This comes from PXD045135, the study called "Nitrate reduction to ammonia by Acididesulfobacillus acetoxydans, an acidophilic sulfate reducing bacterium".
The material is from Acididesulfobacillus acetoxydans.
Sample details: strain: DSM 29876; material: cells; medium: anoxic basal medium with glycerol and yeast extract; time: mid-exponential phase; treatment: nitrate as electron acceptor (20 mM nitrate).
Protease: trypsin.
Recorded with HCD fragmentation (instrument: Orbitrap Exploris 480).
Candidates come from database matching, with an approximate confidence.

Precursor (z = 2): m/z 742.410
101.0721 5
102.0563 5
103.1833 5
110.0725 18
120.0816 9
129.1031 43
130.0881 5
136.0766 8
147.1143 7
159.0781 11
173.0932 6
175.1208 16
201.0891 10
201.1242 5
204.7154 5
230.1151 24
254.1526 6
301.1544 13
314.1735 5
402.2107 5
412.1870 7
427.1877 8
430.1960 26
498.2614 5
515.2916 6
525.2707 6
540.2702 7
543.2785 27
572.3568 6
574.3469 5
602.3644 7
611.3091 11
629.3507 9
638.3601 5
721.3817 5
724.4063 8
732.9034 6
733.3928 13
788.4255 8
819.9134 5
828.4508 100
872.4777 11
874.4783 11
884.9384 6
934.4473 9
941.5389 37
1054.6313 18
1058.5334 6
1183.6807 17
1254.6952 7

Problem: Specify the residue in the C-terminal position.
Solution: Lysine, symbol K.

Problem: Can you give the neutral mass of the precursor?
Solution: It comes to 1482.805 Da, via (m/z − 1.00728) × 2.

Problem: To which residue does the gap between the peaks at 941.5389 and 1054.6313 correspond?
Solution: Spacing 113.0924 -> leucine or isoleucine (L/I), residue mass 113.0841.

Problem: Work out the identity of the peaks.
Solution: y1 +K (147.1143), y6 (602.3644), y8 +PE (828.4508), y9 +I (941.5389), y10 +I (1054.6313), y11 +E (1183.6807), y12 +A (1254.6952), b2 +TG (159.0781), b3 +A (230.1151), b4 +A (301.1544), b5 +E (430.1960), b6 +I (543.2785), y1-H2O (129.1031), y1-NH3 (130.0881), y2-NH3 (201.1242), b5-H2O (412.1870), b6-H2O (525.2707), b7-H2O (638.3601), precursor-H2O++ (733.3928), internal AE-CO (173.0932), internal AE (201.0891), internal AEI (314.1735), internal PEAE (427.1877), internal PEAEL (540.2702), internal PEAELA (611.3091), E immonium (102.0563)

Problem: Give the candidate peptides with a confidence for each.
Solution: TGAAEIIPEAELAAK
Confidence: 0.99

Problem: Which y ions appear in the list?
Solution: y1, y6, y8, y9, y10, y11 and y12.